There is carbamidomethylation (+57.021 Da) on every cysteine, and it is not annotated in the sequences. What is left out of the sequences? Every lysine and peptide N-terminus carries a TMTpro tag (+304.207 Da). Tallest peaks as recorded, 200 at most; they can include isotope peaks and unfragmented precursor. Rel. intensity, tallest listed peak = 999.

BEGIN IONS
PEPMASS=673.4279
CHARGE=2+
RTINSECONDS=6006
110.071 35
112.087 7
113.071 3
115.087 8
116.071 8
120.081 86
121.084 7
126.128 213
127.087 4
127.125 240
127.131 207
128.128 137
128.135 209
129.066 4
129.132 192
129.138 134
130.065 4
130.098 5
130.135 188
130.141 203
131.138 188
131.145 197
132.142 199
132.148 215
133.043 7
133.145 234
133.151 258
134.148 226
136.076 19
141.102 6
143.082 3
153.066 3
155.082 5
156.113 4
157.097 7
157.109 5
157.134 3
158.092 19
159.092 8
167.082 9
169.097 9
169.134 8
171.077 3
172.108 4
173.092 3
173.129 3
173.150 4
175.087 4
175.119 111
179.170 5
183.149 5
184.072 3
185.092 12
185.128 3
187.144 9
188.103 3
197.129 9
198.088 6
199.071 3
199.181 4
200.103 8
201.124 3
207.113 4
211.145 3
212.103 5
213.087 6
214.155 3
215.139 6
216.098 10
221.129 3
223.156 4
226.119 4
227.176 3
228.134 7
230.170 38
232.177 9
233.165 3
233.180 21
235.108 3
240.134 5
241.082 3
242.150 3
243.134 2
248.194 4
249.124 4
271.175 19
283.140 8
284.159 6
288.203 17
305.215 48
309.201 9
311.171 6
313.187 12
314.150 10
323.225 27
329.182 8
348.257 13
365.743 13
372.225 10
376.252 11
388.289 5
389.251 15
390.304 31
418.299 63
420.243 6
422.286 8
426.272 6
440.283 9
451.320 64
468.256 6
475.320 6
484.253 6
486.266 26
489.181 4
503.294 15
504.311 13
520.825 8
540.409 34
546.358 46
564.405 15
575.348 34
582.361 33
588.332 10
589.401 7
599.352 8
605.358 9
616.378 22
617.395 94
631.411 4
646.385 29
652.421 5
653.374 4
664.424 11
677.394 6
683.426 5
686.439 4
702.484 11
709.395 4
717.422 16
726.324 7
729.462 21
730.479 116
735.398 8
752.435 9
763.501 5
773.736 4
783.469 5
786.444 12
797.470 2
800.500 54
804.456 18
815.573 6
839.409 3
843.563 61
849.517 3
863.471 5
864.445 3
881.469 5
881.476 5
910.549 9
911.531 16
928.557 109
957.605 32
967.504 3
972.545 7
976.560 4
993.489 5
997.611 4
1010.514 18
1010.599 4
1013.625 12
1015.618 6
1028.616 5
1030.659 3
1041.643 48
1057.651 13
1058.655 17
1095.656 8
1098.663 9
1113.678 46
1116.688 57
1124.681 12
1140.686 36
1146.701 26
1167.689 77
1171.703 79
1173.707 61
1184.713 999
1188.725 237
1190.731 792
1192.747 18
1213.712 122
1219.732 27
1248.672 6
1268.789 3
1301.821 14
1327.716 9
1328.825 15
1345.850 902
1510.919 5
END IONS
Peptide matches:
  LQALLNTLR, probability 99%
Mods: only the fixed ones | Calculated monoisotopic mass: 1344.8414 Da | Error: -0.1 ppm | Matched intensity: 57% | Precursor neutral mass: 1344.841 Da
Peaks accounted for: 112.087 (Imm-R-NH3) | 126.128 (reporter) | 127.125 (reporter) | 127.131 (reporter) | 128.128 (reporter) | 128.135 (reporter) | 129.132 (reporter) | 129.138 (reporter) | 130.135 (reporter) | 130.141 (reporter) | 131.138 (reporter) | 131.145 (reporter) | 132.142 (reporter) | 132.148 (reporter) | 133.145 (reporter) | 133.151 (reporter) | 134.148 (reporter) | 157.109 (y1-H2O) | 158.092 (y1-NH3) | 175.119 (y1) | 271.175 (y2-NH3) | 288.203 (y2) | 305.215 (whole tag) | 372.225 (y3-NH3) | 389.251 (y3) | 390.304 (a1) | 418.299 (b1) | 486.266 (y4-NH3) | 503.294 (y4) | 546.358 (b2) | 589.401 (a3) | 599.352 (y5-NH3) | 616.378 (y5) | 617.395 (b3) | 664.424 (p-H2O 2+) | 702.484 (a4) | 729.462 (y6) | 730.479 (b4) | 783.469 (y7-NH3) | 800.500 (y7) | 815.573 (a5) | 843.563 (b5) | 910.549 (y8-H2O) | 911.531 (y8-NH3) | 928.557 (y8) | 957.605 (b6) | 1030.659 (a7) | 1058.655 (b7) | 1345.850 (p)

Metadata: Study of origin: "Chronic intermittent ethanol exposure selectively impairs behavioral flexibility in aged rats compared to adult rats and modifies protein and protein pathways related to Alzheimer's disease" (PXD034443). Derived from Rattus norvegicus. Conditions of this sample: material: hippocampus; time: young adult (8 weeks old at start); tmt mix: ethanol gavage and water gavage rats; fraction: 3. The peptides result from digestion with trypsin. The spectra were recorded on Q Exactive HF.